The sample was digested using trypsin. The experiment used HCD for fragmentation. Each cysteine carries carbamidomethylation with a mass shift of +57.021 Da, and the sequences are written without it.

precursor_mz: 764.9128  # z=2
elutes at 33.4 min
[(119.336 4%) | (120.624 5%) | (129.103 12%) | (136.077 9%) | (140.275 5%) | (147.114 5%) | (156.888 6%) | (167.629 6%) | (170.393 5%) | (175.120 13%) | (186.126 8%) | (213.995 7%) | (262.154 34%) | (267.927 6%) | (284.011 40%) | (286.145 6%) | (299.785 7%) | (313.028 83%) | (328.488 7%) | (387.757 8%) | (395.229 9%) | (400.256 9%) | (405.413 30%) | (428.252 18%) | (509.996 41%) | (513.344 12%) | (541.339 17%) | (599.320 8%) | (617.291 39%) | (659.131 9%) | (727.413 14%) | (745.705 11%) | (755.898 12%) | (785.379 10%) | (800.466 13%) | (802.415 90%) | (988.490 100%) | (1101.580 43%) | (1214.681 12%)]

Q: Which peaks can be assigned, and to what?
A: y1 at 175.120, y2 at 262.154, y5 at 617.291, y7 at 802.415, y8 at 988.490, y9 at 1101.580, y10 at 1214.681, b2 at 186.126, b4 at 428.252, b5 at 541.339, b6 at 727.413, y7-NH3 at 785.379, y10-NH3++ at 599.320, a4 at 400.256, a5 at 513.344, precursor-H2O++ at 755.898

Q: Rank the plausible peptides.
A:
* GKELLWGKPEESR 0.98

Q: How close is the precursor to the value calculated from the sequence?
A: Calculated m/z 764.9095 implies an error of +4.3 ppm.